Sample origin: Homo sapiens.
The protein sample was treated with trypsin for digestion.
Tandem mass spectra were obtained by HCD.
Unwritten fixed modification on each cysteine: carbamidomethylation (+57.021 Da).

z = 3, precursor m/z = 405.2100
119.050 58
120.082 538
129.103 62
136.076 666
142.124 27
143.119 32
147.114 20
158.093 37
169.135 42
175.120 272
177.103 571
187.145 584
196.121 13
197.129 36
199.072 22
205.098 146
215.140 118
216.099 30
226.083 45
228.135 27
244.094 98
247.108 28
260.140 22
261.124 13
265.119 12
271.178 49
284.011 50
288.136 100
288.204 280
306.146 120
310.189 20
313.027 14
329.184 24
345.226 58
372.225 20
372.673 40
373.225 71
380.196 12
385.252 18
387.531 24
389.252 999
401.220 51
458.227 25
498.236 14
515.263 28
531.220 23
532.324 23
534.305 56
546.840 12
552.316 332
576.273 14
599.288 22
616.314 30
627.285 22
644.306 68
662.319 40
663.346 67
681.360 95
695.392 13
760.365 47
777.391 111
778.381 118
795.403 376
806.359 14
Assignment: GFTINEYTIR (very likely, 90%)
Modifications: none
Monoisotopic mass: 1212.6139 Da
Error: -4.7 ppm
Share of listed intensity explained: 88%
Cleavages seen: 8 of 9
Taxon: Homo sapiens
Interpreted peaks: 120.082 [immonium F], 136.076 [immonium Y], 158.093 [y1-17], 175.120 [y1], 177.103 [a2], 187.145 [TI-28 internal], 197.129 [TI-18 internal], 205.098 [b2], 215.140 [TI internal], 216.099 [NE-28 internal], 226.083 [NE-18 internal], 228.135 [IN internal], 244.094 [NE internal], 247.108 [YT-18 internal], 265.119 [YT internal], 271.178 [y2-17], 288.136 [b3-18], 288.204 [y2], 306.146 [b3], 329.184 [TIN internal], 372.225 [y3-17], 389.252 [y3], 401.220 [b4-18], 458.227 [TINE internal], 515.263 [b5-18], 534.305 [y4-18], 552.316 [y4], 644.306 [b6-18], 662.319 [b6], 663.346 [y5-18], 681.360 [y5], 777.391 [y6-18], 778.381 [y6-17], 795.403 [y6]